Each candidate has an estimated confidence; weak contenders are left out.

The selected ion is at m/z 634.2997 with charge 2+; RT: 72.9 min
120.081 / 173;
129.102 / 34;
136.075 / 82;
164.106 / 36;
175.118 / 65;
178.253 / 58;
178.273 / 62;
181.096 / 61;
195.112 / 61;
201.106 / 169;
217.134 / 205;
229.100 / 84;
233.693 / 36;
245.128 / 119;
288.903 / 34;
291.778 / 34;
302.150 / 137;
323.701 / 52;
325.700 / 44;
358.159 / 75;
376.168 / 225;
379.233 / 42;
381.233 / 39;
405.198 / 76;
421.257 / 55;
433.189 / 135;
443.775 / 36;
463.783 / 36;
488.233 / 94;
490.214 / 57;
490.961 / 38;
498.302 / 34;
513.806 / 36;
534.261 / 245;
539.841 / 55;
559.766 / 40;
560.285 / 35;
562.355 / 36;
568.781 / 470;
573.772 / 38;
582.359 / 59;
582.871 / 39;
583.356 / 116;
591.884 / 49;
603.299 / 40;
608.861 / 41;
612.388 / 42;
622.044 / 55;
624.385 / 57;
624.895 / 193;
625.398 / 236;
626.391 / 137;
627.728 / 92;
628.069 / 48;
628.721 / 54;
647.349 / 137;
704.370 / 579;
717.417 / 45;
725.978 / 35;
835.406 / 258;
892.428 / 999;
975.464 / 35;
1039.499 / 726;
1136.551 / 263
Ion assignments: y1 +R = 175.118, y5 = 534.261, y6 +L = 647.349, y7 +G = 704.370, y8 +M = 835.406, y9 +G = 892.428, y10 +F = 1039.499, y11 +P = 1136.551, y11^2 = 568.781, b2 +MP = 229.100, b3 +F = 376.168, b4 +G = 433.189, b3-18 = 358.159, a2 = 201.106, internal-PF-28 = 217.134, internal-PF = 245.128, internal-PFG = 302.150, internal-PFGMG = 490.214, internal-PFGMGL = 603.299, imm(F) = 120.081
Call: MPFGMGLGNTSR
Conf.: secure, 99%
Formula: C53H86N16O16S2
Calculated mass: 1266.5849 Da
Share of listed intensity explained: 66%
Bond coverage: 8 of 11
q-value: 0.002
Protein's organism: Homo sapiens
Order not fixed by the main ion series: G8-S11

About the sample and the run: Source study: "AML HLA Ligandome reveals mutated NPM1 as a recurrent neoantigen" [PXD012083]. The sample originates from Homo sapiens. Recorded for this sample: clinical group: acute myeloid leukemia; extract: HLA-bound peptides (immunoprecipitation). Digestion: none; peptides measured without protease treatment. Fragmentation mode: HCD.